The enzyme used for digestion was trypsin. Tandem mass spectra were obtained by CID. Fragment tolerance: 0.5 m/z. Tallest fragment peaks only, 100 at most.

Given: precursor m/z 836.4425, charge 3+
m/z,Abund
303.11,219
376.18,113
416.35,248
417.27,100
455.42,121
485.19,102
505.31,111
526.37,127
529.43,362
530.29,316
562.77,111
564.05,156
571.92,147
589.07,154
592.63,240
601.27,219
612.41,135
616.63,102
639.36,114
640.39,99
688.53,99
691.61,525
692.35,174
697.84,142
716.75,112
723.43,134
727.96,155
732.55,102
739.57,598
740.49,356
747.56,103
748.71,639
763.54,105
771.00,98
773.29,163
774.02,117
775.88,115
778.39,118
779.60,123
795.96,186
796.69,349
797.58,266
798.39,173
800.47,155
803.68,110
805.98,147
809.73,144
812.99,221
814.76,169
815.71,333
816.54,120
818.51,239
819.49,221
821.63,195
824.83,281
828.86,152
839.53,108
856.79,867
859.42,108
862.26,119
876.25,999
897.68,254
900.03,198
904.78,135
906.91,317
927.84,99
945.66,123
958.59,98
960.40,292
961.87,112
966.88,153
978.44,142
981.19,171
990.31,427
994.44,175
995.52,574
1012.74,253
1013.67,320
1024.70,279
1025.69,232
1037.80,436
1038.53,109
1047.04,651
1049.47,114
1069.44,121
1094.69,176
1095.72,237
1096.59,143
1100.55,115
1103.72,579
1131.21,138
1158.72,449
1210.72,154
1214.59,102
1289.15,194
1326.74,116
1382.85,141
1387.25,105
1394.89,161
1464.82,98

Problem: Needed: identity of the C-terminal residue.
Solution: That is arginine (R).

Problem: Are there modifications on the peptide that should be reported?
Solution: Yes. Modification list: a TMT 6/10/11-plex tag on the N-terminus.

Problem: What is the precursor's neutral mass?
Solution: By the relation M = (m/z − 1.00728) × 3, M is 2506.306 Da.

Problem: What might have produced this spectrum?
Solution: (tmt)-AGFSVFWADDGLDTGPILLQR [near certain]

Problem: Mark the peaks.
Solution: 416.35 (y3), 529.43 (y4), 691.61 (b5), 739.57 (y6), 740.49 (y6 iso1), 748.71 (b12++), 779.60 (y7-NH3), 796.69 (y7), 805.98 (b13++), 856.79 (b14++), 876.25 (b15-H2O++), 897.68 (y8), 958.59 (y17++), 990.31 (b17++), 1012.74 (y9), 1024.70 (b7), 1025.69 (b7 iso1), 1037.80 (b18-H2O++), 1095.72 (b8), 1096.59 (b8 iso1), 1210.72 (b9), 1382.85 (b11)

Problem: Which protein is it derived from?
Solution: Mitochondrial 10-formyltetrahydrofolate dehydrogenase (Aldh1l2, Q8K009), residues 152 to 172.

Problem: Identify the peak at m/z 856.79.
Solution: That's b14++ at m/z 856.79, in other words the first 14 residues (AGFSVFWADDGLDT), charge 2+.

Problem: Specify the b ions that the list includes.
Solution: b5, b7, b8, b9, b11, b12, b13, b14 and b17.